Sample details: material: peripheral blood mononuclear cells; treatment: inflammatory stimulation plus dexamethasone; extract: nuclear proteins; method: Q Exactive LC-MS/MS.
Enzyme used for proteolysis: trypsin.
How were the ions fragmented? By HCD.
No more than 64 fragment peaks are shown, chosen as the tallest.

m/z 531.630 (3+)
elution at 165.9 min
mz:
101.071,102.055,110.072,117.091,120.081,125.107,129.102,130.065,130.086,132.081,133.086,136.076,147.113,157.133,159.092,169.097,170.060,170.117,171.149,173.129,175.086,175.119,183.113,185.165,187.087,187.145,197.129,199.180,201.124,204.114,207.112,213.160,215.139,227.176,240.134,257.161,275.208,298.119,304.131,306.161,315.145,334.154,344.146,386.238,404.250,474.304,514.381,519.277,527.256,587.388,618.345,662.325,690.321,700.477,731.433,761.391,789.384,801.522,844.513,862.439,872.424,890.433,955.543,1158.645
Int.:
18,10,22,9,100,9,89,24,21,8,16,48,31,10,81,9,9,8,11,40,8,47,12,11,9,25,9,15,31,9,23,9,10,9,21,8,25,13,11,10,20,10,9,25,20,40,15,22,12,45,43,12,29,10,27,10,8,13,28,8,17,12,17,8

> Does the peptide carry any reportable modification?
Nope.

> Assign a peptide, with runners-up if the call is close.
LSSFWQLIVDEKK
Confidence: 0.99
Alternative assignments: n/a

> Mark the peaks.
imm. F: 120.081
y1-H2O: 129.102
imm. W: 159.092
y5: 618.345
a2: 173.129
y1: 147.113
b2: 201.124
y7: 844.513
y6: 731.433
y2: 275.208
y3-H2O: 386.238
y4: 519.277
y1-NH3: 130.086
y3: 404.250
WQ internal: 315.145
imm. Q: 101.071
y8-NH3: 955.543
LI-CO internal: 199.180
b2-H2O: 183.113
IV-CO internal: 185.165
FW internal: 334.154
FW-CO internal: 306.161
imm. E: 102.055
VDE internal: 344.146
LI internal: 227.176
IV internal: 213.160
b7: 862.439
y9: 1158.645

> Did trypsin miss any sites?
1 in total, after K12.